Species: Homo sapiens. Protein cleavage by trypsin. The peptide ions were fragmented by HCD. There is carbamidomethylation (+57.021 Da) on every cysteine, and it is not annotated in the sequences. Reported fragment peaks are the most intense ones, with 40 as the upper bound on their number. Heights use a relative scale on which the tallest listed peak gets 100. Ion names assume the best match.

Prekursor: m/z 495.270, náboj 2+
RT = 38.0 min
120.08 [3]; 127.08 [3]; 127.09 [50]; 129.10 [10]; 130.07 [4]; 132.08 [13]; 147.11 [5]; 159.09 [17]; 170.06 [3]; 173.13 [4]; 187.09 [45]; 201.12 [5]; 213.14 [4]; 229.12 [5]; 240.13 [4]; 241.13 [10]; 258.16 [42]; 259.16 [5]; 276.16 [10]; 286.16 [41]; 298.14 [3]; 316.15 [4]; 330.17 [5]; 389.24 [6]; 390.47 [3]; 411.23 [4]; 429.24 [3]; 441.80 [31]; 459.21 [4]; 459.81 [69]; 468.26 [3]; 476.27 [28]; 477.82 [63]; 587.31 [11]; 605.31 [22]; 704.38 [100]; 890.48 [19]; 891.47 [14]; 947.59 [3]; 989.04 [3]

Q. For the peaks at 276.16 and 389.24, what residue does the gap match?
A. A residue mass of 113.08, that of leucine or isoleucine (L/I), matches the observed gap of 113.08.

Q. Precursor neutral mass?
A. 988.525 Da. Working: subtract the proton mass 1.00728 from the m/z, then multiply by 2.

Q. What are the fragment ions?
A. 147.11 y1+ +K | 276.16 y2+ +E | 389.24 y3+ +L | 476.27 y4+ +S | 605.31 y5+ +Q(deam) | 704.38 y6+ +V | 286.16 b2+ +VW | 129.10 y1-H2O+ | 587.31 y5-H2O+ | 258.16 a2+ | 173.13 int(SL-CO) | 201.12 int(SL) | 229.12 int(VQ(deam)) | 298.14 int(VQ(deam)S-H2O) | 316.15 int(VQ(deam)S) | 330.17 int(Q(deam)SL) | 459.21 int(Q(deam)SLE) | 159.09 W immonium

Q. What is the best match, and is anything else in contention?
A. VWVQ(deam)SLEK
Estimated probability: 0.99

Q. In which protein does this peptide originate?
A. Cyclic AMP-dependent transcription factor ATF-2 (ATF2, P15336), residues 375 to 382.